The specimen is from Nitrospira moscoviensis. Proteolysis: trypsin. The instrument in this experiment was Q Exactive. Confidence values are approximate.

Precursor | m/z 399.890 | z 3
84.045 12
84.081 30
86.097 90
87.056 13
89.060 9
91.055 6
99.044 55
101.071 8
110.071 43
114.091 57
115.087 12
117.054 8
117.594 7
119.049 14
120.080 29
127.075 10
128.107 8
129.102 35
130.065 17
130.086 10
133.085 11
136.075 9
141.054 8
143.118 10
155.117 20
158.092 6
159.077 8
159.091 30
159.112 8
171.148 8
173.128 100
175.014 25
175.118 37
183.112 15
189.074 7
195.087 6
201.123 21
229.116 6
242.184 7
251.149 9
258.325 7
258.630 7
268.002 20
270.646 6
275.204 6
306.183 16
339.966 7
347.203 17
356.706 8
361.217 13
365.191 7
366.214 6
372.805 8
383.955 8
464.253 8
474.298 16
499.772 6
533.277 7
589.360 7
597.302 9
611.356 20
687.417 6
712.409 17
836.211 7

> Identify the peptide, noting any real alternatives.
SIADVTHLSVR
Confidence: 99%

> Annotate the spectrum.
imm L/I (86.097) | imm H (110.071) | y1-17 (158.092) | a2 (173.128) | y1 (175.118) | b2-18 (183.112) | b2 (201.123) | y5^2 (306.183) | y6^2 (356.706) | y3 (361.217) | y4 (474.298) | y5 (611.356) | y6 (712.409)

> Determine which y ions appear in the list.
y1, y3, y4, y5 and y6.

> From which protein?
UvrABC system protein A (uvrA, A0A0K2G7P1), residues 324 to 334.

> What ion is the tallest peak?
m/z 173.128 is labelled a2, which refers to the first 2 residues (SI), charge 1+, minus CO.

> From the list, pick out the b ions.
b2.